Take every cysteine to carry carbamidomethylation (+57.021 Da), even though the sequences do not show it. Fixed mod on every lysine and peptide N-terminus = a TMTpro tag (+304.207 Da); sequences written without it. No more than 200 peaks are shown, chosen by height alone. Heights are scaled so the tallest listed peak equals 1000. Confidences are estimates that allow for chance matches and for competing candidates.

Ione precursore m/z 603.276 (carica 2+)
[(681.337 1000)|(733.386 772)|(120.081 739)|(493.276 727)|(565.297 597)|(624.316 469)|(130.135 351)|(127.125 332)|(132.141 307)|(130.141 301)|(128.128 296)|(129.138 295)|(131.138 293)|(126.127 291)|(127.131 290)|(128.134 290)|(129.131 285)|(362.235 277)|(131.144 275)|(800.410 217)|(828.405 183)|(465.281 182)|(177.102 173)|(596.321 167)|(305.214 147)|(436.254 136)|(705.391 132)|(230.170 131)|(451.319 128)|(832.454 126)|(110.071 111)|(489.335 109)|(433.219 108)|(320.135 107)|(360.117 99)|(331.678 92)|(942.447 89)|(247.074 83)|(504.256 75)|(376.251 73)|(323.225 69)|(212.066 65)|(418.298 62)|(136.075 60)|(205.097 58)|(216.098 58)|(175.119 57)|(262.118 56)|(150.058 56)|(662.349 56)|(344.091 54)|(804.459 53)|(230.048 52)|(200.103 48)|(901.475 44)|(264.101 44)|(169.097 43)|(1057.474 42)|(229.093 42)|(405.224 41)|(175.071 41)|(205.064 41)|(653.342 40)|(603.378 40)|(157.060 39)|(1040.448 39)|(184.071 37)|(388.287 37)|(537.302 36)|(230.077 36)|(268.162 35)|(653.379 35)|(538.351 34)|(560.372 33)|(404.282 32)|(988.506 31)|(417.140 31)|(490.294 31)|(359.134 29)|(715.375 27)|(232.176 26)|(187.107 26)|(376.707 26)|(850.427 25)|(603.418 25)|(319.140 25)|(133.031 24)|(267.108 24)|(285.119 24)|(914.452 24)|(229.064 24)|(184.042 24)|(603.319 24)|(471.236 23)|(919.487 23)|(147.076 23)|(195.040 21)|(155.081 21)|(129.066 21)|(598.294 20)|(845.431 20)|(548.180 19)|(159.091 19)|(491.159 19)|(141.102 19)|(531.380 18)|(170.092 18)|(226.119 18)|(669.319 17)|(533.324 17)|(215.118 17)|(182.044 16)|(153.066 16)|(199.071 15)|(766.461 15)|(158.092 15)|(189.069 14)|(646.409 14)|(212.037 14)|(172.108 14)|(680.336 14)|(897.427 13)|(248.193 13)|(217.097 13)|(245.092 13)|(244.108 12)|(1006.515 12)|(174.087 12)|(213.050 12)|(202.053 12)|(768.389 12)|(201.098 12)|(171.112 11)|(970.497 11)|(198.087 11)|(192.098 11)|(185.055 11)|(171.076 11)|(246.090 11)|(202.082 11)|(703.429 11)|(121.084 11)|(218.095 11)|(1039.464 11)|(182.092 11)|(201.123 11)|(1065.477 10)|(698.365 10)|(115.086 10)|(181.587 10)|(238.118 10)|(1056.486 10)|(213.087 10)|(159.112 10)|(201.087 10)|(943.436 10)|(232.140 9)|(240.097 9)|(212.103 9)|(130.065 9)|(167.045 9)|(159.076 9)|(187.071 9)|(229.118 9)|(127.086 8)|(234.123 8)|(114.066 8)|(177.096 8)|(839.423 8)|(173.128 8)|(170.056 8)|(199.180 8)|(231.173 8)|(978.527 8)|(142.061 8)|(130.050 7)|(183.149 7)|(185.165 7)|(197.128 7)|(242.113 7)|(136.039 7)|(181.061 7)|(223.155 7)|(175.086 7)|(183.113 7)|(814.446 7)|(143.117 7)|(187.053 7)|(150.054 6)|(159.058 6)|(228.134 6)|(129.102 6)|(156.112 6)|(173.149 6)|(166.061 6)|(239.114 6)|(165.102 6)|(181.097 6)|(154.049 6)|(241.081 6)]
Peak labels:
ion	m/z
y1 +M	150.058
y2 +N	264.101
b1 +G	362.235
b2 +M	493.276
b3 +M	624.316
b4 +G	681.337
b5 +F	828.405
b6 +N	942.447
b7 +N	1056.486
y2-H2O	246.090
y2-NH3	247.074
b7-NH3	1039.464
a2	465.281
a3	596.321
a4	653.342
a5	800.410
a6	914.452
int. GF-CO	177.102
int. MG	189.069
int. NN-CO	201.098
int. GF	205.097
int. NN	229.093
int. FN-CO	234.123
int. FN	262.118
int. GFN	319.140
immonium F	120.081
whole tag	305.214
tag reporter	126.127
tag reporter	127.125
tag reporter	127.131
tag reporter	128.128
tag reporter	128.134
tag reporter	129.131
tag reporter	129.138
tag reporter	130.135
tag reporter	130.141
tag reporter	131.138
tag reporter	131.144
tag reporter	132.141
immonium F iso1	121.084
Rank 1: GMMGFNNM 99%
Calculated monoisotopic mass: 1204.5364 Da; Explained intensity: 60%; Cleavages seen: 7 of 7; Stretches of unproven order: none

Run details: Species: Mus musculus. For digestion, trypsin was used. Tandem mass spectra were obtained on Orbitrap Fusion Lumos.